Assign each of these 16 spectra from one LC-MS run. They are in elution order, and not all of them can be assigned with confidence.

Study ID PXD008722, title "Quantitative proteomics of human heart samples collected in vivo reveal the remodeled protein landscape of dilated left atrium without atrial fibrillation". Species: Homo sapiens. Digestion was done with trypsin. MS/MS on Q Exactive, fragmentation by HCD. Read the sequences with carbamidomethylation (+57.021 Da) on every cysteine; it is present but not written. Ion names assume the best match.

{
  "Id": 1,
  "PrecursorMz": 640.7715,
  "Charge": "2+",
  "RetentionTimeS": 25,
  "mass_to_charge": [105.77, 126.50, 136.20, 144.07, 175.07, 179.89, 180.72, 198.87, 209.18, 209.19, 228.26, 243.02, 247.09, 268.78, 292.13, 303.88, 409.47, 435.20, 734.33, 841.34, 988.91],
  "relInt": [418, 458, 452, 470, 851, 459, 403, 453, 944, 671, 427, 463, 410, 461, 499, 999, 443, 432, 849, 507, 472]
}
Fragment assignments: -
What it could be: not identified

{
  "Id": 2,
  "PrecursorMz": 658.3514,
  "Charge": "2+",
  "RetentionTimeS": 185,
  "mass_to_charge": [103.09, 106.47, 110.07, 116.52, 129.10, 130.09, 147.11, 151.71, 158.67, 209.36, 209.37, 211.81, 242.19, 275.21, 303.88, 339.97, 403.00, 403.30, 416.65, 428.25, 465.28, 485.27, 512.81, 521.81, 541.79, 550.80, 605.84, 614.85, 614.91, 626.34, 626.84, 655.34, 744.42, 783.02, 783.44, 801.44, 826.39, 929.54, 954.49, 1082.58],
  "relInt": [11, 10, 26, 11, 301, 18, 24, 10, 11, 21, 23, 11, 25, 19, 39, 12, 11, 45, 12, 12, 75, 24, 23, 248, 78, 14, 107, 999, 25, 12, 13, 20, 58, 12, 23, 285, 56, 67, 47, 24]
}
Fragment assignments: -
What it could be: no peptide assigned

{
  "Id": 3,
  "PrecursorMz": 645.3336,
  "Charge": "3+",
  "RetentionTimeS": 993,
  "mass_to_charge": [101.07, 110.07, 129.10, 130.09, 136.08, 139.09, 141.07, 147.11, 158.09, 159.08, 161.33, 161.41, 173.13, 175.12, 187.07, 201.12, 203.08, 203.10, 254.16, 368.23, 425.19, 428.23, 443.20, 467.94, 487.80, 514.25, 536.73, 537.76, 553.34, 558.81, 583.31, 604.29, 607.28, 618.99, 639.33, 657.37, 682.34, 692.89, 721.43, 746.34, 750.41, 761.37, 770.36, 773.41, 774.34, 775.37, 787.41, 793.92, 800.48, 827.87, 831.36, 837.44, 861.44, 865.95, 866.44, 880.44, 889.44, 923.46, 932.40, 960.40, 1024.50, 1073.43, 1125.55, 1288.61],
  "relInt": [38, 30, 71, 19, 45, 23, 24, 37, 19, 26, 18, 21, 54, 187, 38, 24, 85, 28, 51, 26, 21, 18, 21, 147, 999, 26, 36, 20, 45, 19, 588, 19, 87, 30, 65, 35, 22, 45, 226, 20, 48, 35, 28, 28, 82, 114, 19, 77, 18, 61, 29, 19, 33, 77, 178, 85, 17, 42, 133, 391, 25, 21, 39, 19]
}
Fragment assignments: 175.12 = y1 +R; 553.34 = y5; 721.43 = y7 +PA; 487.80 = y9(2+) +PR; 583.31 = y17(3+); 187.07 = b2 +AD; 831.36 = b9; 960.40 = b10 +E; 607.28 = b12(2+) +PR; 775.37 = b16(2+); 880.44 = b18(2+) +PI; 158.09 = y1-NH3; 368.23 = y3-NH3; 657.37 = y12-NH3(2+); 692.89 = y13-NH3(2+); 750.41 = y14-NH3(2+); 793.92 = y15-NH3(2+); 837.44 = y16-NH3(2+); 865.95 = y17-NH3(2+); 923.46 = y18-NH3(2+); 159.08 = a2; 932.40 = a10; 639.33 = prec-H2O(3+); 254.16 = int PR; 428.23 = int AARE
What it could be: {"ADGSSDAAREPRPAPAPIR": "very likely, 90%"}
Share of listed intensity explained: 70%; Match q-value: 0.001; Source protein: Troponin I, cardiac muscle (TNNI3, P19429); Position in protein: 2-20

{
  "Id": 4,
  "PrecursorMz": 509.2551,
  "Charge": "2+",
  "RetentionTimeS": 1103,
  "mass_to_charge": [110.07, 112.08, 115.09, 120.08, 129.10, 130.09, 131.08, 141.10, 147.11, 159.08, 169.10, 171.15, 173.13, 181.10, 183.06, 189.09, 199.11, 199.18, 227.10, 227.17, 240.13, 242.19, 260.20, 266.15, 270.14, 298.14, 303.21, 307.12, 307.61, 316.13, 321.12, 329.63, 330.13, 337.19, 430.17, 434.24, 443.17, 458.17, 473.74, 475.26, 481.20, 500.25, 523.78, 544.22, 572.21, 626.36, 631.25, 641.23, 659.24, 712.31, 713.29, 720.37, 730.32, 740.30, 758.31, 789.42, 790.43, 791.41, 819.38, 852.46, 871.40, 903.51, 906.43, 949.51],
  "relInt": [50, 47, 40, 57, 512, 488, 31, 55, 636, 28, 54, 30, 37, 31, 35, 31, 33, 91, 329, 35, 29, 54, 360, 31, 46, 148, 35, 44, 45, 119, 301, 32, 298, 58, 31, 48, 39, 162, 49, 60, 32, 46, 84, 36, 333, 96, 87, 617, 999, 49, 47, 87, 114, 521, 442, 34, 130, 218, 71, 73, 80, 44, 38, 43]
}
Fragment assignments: -
What it could be: unassigned

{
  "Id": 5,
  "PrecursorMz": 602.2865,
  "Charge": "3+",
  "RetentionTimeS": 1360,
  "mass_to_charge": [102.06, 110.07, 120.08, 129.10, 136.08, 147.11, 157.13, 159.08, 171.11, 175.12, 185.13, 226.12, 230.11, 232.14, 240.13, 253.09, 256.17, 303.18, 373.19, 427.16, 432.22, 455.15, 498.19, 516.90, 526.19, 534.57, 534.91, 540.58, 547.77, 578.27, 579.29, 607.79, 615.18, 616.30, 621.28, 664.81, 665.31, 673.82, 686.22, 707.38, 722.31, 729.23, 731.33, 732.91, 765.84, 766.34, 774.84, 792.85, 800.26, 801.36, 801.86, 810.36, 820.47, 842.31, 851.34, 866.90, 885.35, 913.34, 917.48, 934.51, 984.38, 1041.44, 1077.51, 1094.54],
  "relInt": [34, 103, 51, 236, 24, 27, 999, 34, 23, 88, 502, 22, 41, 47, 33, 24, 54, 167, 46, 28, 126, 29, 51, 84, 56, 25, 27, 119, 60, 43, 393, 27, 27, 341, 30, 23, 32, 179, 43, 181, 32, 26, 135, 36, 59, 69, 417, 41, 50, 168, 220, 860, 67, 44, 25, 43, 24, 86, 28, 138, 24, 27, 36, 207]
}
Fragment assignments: -
What it could be: unassigned

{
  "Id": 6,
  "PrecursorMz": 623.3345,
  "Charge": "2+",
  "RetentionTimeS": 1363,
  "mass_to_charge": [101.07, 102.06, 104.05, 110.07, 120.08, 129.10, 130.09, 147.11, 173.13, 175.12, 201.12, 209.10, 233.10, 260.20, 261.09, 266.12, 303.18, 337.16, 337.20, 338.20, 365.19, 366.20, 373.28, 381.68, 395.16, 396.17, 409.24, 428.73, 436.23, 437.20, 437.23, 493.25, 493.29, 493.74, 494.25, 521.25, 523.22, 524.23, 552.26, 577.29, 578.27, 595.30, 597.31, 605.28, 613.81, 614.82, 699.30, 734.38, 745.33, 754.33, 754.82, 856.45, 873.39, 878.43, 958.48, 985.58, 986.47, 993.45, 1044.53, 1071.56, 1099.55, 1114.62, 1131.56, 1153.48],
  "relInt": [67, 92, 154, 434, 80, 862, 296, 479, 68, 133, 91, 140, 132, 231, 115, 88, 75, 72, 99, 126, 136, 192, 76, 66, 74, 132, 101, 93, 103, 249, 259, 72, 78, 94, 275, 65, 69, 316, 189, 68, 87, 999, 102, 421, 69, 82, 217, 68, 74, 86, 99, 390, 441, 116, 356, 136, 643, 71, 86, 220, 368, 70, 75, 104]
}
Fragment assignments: 147.11 = y1 +K; 260.20 = y2 +L; 373.28 = y3 +L; 985.58 = y8; 493.29 = y8(2+); 1114.62 = y9 +E; 261.09 = b2 +ME; 745.33 = b6; 873.39 = b7 +Q; 437.20 = b7(2+); 986.47 = b8 +L; 493.74 = b8(2+); 1099.55 = b9 +L; 129.10 = y1-H2O; 130.09 = y1-NH3; 233.10 = a2; 958.48 = a8; 1071.56 = a9; 614.82 = prec-NH3(2+); 101.07 = imm(Q); 102.06 = imm(E); 104.05 = imm(M)
What it could be: {"MENDRVQLLK": "near certain, 99%"}
Share of listed intensity explained: 45%; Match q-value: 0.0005; Source protein: Guanylate-binding protein 1 (GBP1, P32455); Position in protein: 535-544
Another precursor seems to contribute: SKKQPFCDGSHFFQR (3+), giving 175.12 = y1; 303.18 = y2; 597.31 = y4; 734.38 = y5; 878.43 = y7; 993.45 = y8; 1153.48 = y9

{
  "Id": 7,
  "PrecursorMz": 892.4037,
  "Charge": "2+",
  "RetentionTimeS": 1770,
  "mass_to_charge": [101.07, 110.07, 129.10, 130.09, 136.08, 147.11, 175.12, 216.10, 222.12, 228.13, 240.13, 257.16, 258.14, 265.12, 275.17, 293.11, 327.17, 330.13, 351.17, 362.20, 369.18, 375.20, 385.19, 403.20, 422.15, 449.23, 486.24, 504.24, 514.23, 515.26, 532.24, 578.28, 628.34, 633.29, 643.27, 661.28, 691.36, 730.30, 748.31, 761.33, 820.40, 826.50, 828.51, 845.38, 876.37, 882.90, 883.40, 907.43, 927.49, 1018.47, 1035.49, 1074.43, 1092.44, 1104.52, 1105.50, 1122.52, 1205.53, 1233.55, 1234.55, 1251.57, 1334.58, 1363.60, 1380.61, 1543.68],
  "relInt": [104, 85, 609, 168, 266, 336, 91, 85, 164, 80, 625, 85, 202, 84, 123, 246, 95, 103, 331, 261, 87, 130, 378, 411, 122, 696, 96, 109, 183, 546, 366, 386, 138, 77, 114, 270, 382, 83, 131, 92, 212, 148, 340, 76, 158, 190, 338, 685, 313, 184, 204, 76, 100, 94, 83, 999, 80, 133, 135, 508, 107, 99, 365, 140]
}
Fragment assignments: -
What it could be: unassigned

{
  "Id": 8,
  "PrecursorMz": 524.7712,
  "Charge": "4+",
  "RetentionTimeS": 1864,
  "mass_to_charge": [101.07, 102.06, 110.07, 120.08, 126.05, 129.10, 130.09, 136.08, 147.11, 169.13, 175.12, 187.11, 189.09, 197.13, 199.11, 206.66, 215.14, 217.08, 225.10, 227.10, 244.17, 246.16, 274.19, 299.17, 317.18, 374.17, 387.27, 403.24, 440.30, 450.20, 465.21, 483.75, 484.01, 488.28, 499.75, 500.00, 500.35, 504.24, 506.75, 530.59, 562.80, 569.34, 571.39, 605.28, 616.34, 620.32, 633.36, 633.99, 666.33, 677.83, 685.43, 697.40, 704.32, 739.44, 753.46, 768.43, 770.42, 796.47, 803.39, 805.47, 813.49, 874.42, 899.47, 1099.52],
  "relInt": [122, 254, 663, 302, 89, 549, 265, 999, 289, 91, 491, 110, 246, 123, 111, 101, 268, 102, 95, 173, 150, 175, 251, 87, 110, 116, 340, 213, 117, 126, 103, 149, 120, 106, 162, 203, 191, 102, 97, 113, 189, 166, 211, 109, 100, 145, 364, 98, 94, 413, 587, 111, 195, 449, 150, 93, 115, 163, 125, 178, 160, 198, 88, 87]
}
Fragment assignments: -
What it could be: unidentified

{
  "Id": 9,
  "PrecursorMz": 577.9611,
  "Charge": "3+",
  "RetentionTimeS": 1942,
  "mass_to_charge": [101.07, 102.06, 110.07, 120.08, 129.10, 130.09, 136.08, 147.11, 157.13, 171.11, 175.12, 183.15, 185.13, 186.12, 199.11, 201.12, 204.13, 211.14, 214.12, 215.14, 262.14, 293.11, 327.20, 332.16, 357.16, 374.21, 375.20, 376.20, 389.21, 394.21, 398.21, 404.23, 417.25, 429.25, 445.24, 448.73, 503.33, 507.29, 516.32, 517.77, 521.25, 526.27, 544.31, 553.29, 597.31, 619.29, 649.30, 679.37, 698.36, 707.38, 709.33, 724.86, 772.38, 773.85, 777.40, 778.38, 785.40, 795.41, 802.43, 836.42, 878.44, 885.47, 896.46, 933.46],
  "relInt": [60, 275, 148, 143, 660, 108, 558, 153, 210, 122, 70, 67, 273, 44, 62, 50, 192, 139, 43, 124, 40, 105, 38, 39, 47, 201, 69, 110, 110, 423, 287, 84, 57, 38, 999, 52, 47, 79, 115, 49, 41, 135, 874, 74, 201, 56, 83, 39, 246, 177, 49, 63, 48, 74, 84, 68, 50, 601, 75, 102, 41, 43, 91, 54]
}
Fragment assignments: -
What it could be: no reliable match

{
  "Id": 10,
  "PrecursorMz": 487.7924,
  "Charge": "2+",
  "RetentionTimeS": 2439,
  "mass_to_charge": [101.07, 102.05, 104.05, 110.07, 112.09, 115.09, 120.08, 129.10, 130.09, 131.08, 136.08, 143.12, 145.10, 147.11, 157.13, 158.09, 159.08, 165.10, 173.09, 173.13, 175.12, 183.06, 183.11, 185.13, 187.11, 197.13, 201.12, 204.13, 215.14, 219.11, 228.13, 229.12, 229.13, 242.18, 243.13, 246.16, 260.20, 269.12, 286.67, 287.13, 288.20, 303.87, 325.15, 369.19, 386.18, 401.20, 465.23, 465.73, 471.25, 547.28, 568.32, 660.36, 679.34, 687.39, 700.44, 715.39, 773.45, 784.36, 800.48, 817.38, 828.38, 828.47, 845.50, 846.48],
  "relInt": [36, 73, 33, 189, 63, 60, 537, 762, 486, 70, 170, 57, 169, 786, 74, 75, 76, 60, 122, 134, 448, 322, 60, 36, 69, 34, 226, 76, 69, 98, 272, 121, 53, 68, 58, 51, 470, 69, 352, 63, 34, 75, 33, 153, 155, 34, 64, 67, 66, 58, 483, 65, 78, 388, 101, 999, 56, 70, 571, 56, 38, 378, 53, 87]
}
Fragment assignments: 147.11 = y1 +K; 260.20 = y2 +L; 568.32 = b6; 715.39 = b7 +F; 828.47 = b8 +L; 129.10 = y1-H2O; 130.09 = y1-NH3; 242.18 = y2-H2O; 687.39 = a7; 800.48 = a8; 228.13 = int VGA; 112.09 = imm(R-NH3); 120.08 = imm(F)
What it could be: {"(ac)-AARVGAFLK": "long shot, 35%"}

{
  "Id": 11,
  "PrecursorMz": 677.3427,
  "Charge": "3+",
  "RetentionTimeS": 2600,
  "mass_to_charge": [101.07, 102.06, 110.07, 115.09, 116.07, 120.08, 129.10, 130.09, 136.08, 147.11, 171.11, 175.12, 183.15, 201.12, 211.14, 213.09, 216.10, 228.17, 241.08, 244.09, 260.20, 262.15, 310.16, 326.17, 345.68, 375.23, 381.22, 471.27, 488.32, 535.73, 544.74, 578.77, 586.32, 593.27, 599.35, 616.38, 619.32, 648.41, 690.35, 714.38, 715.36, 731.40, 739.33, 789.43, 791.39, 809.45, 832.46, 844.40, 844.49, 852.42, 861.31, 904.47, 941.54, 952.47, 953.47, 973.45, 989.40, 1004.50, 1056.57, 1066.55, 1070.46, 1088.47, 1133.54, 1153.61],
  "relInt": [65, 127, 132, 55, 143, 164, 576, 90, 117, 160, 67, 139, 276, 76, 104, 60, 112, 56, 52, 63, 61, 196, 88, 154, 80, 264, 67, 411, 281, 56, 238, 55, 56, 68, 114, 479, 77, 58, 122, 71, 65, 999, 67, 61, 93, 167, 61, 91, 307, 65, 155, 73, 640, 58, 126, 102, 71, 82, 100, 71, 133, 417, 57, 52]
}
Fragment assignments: -
What it could be: no reliable match

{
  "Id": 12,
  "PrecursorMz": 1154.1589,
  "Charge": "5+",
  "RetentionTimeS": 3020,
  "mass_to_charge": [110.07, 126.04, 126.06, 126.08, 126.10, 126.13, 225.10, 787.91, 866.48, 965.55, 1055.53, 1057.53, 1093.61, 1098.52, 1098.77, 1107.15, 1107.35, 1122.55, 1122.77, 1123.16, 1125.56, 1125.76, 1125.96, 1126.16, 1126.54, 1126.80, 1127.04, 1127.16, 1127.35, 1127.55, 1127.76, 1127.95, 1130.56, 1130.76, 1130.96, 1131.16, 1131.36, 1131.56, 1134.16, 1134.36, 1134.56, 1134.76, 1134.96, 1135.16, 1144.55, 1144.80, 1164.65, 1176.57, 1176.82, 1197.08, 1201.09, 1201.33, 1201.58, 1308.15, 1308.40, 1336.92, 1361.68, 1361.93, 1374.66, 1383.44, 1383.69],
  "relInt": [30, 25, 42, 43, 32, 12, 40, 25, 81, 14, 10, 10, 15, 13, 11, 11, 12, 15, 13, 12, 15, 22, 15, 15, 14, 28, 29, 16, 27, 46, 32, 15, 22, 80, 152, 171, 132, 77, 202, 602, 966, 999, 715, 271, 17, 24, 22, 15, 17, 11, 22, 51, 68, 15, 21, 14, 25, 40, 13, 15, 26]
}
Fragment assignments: -
What it could be: unassigned

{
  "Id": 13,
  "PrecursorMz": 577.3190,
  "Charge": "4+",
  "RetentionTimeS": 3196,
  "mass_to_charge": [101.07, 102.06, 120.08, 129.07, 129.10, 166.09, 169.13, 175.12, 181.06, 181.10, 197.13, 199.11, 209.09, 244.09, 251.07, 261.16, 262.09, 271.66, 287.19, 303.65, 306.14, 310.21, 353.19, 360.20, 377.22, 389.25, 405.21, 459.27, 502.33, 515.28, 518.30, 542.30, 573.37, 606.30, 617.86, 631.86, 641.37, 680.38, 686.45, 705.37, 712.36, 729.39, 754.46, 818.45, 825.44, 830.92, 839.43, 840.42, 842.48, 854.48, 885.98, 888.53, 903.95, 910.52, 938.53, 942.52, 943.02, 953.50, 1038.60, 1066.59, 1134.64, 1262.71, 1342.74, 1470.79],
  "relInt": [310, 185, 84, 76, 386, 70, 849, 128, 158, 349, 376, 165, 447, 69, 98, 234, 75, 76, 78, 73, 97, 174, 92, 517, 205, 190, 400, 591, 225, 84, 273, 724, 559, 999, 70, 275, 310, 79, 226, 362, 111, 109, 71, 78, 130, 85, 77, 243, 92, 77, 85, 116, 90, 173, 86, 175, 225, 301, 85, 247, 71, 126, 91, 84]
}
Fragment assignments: 175.12 = y1 +R; 360.20 = y3 +GQ; 459.27 = y4 +V; 606.30 = y5 +M(ox); 303.65 = y5(2+); 705.37 = y6 +V; 353.19 = y6(2+); 818.45 = y7 +L; 885.98 = y15(2+); 942.52 = y16(2+) +L; 542.30 = y5-CH4SO; 271.66 = y5-CH4SO(2+); 641.37 = y6-CH4SO; 754.46 = y7-CH4SO; 910.52 = y16-CH4SO(2+); 209.09 = b2-H2O; 306.14 = b3-H2O; 405.21 = b4-H2O; 518.30 = b5-H2O; 888.53 = b8-H2O; 1342.74 = b12-H2O; 1470.79 = b13-H2O; 842.48 = b15-NH3(2+); 102.06 = a1; 199.11 = a2; 310.21 = int PVL; 101.07 = imm(Q); 943.02 = y16(2+)+i
What it could be: {"EPPVLITRPLEDQLVM(ox)VGQR": "very likely, 90%"}
Share of listed intensity explained: 52%; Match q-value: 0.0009; Source protein: Myosin-binding protein C, cardiac-type (MYBPC3, Q14896); Position in protein: 451-470

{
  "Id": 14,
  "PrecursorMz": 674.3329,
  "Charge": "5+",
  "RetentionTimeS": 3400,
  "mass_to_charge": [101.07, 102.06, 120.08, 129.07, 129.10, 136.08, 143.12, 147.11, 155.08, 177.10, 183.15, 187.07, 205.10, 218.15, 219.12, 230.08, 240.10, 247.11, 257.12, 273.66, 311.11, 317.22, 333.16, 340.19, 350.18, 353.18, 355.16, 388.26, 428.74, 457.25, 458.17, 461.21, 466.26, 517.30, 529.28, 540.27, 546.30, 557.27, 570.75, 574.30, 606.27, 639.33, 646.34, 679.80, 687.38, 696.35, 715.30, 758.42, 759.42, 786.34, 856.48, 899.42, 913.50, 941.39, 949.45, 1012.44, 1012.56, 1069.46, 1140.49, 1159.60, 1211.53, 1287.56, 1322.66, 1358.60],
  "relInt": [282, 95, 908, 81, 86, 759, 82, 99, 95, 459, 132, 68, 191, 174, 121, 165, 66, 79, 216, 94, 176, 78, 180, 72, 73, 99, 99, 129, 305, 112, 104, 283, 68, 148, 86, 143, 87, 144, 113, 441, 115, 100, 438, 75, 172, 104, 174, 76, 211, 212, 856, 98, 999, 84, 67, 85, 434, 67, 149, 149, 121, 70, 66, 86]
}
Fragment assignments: -
What it could be: no reliable match

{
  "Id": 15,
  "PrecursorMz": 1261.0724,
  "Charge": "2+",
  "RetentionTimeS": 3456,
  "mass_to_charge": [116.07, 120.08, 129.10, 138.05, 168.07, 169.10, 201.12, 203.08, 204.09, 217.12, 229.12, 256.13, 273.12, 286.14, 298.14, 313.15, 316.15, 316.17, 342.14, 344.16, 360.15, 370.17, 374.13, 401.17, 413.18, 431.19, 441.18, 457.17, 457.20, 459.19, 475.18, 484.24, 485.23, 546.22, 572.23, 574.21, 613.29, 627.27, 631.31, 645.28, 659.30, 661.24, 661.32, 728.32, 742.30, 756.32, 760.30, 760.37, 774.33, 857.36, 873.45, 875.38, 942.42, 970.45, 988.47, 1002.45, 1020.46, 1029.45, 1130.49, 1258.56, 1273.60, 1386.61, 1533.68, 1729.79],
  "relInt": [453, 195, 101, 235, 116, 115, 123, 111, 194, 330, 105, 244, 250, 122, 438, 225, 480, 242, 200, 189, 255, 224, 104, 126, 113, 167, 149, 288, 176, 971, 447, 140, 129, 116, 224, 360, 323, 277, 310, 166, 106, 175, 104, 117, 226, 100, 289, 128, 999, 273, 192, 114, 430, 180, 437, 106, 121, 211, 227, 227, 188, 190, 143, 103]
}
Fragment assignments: -
What it could be: unknown

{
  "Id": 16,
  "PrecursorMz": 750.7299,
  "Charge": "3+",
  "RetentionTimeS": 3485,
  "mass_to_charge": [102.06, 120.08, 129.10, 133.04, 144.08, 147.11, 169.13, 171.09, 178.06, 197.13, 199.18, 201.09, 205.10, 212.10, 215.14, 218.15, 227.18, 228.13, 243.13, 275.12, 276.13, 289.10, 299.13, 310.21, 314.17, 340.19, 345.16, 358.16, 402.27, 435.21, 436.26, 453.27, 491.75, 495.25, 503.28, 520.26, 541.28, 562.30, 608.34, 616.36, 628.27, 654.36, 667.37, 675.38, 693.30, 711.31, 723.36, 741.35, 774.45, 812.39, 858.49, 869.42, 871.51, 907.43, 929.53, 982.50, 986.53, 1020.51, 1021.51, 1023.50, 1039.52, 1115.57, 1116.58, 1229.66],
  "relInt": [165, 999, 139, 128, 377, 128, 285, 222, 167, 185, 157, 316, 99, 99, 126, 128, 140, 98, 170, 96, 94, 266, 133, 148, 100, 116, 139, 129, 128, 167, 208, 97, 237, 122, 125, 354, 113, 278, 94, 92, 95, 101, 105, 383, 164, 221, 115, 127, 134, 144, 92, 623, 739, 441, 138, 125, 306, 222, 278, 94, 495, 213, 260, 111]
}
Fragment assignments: -
What it could be: unknown